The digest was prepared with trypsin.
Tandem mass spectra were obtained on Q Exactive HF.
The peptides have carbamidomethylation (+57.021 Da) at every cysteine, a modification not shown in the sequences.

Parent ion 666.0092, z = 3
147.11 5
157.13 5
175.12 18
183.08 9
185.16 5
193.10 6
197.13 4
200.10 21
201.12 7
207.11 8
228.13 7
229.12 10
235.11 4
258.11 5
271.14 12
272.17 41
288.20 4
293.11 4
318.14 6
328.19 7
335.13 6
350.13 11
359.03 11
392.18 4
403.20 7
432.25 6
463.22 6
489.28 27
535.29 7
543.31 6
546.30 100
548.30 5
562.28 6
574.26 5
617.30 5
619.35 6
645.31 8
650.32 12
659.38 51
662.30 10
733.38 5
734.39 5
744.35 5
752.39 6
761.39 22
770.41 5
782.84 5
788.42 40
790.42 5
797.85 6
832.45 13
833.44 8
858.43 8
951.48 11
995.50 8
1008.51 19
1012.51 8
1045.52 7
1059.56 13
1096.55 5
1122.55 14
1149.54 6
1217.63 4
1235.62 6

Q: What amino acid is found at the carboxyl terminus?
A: The residue is arginine (R).

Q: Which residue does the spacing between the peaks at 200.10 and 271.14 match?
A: The peaks are 71.04 apart, matching alanine (A) with residue mass 71.04.

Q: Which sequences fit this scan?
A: AQAYDLVLNGYELGGGSIR
P(correct): 0.99

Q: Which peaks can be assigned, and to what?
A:
546.30,y6
659.38,y7
788.42,y8
489.28,y5
761.39,b7
200.10,b2
1008.51,y10
175.12,y1
1122.55,y11
271.14,b3
951.48,y9
350.13,internal AYD
662.30,b6
229.12,internal DL
183.08,b2-NH3
207.11,internal AY-CO
201.12,internal SI
328.19,internal DLV
1045.52,b10
228.13,internal LN
432.25,y4
335.13,internal NGY
463.22,internal AYDL
1235.62,y12
770.41,y8-H2O
744.35,b7-NH3
733.38,a7
392.18,internal YDL
288.20,y2
293.11,internal YE
235.11,internal AY
1217.63,y12-H2O

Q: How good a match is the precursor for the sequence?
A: Theory gives m/z 666.0093; the error is then -0.2 ppm.

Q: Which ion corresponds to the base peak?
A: For m/z 546.30, the assignment is y6: the last 6 residues (GGGSIR), charge 1+.